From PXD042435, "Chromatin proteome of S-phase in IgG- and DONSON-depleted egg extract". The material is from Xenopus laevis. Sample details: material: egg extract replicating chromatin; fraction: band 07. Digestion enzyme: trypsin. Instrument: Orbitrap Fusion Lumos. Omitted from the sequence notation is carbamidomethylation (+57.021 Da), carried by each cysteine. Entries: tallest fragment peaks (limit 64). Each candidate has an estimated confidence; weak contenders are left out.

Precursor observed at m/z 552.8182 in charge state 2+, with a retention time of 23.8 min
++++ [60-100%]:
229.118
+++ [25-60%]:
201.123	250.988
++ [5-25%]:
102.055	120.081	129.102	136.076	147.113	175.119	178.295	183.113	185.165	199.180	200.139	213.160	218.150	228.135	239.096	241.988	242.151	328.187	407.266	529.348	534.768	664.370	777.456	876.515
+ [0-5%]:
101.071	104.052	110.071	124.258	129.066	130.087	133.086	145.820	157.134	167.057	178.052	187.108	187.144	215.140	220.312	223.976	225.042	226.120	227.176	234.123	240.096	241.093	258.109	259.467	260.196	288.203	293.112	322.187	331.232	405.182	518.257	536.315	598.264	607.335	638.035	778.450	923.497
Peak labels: 101.071 [internal GA-CO], 102.055 [immonium E], 120.081 [immonium F], 129.066 [internal GA], 129.102 [y1-H2O], 130.087 [y1-NH3], 147.113 [y1], 185.165 [internal VL-CO], 201.123 [a2], 213.160 [internal VL], 229.118 [b2], 240.096 [internal GAE-H2O], 242.151 [internal LGA], 258.109 [internal GAE], 260.196 [y2], 328.187 [b3], 407.266 [y3], 536.315 [y4], 607.335 [y5], 664.370 [y6], 777.456 [y7], 876.515 [y8]
Candidate sequences:
  VEVLGAEFLK (confident, 99%)
Mass error: -0.7 ppm | Backbone bonds with an ion: 8 of 9 | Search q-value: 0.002 | Observed mass: 1103.622 Da | Specificity: one end was not made by the enzyme